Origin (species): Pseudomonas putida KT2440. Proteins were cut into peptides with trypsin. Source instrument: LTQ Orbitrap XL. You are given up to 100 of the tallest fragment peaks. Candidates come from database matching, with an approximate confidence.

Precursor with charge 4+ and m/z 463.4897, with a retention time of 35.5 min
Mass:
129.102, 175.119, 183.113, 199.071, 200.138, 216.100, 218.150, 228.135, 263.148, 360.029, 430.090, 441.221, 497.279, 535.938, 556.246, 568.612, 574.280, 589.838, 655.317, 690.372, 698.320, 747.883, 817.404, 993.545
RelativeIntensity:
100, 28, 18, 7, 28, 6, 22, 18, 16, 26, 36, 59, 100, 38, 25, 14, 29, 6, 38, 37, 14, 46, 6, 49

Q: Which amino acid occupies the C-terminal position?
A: That is arginine (R).

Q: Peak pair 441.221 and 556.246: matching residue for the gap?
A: The match is aspartate (D): gap 115.025, residue mass 115.027.

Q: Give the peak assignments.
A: 175.119 (y(1)) | 200.138 (a(2)) | 228.135 (b(2)) | 441.221 (y(3)) | 497.279 (y(8)++) | 556.246 (y(4)) | 589.838 (y(10)++) | 655.317 (y(5)) | 690.372 (y(12)++) | 747.883 (y(13)++) | 993.545 (y(8))

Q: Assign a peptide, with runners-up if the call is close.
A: LNEDSNGKPLKVDHER
Match confidence: very strong

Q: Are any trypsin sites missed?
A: Count: 1. Location: after K11.

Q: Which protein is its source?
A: YicC family protein (PP_5295, Q88C88), residues 97 to 112.